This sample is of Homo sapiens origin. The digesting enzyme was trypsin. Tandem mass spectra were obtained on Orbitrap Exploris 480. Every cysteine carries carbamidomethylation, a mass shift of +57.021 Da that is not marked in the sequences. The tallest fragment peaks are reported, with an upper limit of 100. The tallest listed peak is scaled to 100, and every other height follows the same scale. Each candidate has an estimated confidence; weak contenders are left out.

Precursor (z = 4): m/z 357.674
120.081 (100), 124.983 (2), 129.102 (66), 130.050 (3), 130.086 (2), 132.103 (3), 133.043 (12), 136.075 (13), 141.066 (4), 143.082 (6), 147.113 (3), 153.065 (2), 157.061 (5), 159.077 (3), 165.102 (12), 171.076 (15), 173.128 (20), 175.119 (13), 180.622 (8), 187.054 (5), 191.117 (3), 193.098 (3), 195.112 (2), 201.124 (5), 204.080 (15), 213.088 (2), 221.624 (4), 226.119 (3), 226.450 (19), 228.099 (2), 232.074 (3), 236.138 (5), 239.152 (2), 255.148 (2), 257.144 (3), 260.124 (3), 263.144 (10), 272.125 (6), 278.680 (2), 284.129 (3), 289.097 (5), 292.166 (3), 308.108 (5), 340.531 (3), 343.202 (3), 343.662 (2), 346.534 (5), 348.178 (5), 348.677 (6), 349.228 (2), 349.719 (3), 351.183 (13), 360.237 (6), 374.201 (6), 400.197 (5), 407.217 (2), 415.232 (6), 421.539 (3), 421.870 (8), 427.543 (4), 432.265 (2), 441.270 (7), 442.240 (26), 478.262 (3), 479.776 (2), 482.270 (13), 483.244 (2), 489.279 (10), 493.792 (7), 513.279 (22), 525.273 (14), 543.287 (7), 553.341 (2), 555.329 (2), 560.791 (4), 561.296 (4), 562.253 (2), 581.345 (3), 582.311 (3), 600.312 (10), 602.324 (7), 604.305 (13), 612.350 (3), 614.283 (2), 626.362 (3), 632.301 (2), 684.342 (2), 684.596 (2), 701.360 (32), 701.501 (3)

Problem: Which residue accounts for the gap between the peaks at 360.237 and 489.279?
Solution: The observed gap, 129.042, agrees with the residue mass of glutamate (E), 129.043.

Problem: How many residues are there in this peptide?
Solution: 12 amino acid residues.

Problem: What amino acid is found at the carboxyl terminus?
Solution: Arginine, i.e. R.

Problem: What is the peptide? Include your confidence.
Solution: FCAGYKPDEGKR
Chance of being right: 0.99
Runners-up: none close

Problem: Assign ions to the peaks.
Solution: 120.081 [F immonium], 701.360 [y6], 525.273 [y9++], 175.119 [y1], 136.075 [Y immonium], 604.305 [y5], 351.183 [y6++], 133.043 [C(cam) immonium], 489.279 [y4], 180.622 [y3++], 415.232 [y7++], 360.237 [y3], 374.201 [y10+++], 236.138 [y4-H2O++], 289.097 [int(CAG)], 308.108 [b2], 561.296 [y10++ isotope], 427.543 [y11+++], 560.791 [y10++], 632.301 [y11-NH3++]

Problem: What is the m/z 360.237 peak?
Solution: m/z 360.237 is y3: the last 3 residues (GKR), charge 1+.